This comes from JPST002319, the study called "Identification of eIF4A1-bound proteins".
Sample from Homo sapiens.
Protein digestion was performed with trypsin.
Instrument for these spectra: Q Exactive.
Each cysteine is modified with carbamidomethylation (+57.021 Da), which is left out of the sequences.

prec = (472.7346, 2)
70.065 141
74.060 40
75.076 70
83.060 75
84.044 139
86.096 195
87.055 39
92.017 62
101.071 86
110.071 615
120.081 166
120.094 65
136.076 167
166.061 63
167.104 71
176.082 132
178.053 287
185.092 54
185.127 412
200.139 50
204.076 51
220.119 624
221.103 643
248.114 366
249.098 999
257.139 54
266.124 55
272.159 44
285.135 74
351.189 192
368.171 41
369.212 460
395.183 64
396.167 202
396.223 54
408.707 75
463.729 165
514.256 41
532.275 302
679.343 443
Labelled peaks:
ion	m/z
Imm-P	70.065
Imm-Q-NH3	84.044
a1	101.071
Imm-H	110.071
Imm-F	120.081
Imm-Y	136.076
internal PS	185.092
y1	185.127
b2-H2O	248.114
b2-NH3	249.098
internal HF-CO	257.139
b2	266.124
y2	272.159
internal HF	285.135
y3	369.212
b3-H2O	395.183
b3-NH3	396.167
y6 2+	408.707
prec-H2O 2+	463.729
y4	532.275
y5	679.343
Likeliest peptide: QHFYPSR(+10)
Estimated probability: 0.99
Runners-up: n/a
Modifications: a heavy SILAC label on R7 | Theoretical neutral mass: 943.4540 Da | Precursor error: +0.7 ppm | Matched intensity: 65% | Bonds covered: 6 of 6 | Source protein: Eukaryotic translation initiation factor 4 gamma 1 (EIF4G1, Q04637) | Residues: 49-55 | Protein's organism: Homo sapiens | Measured neutral mass: 943.455 Da | Order taken from the database: none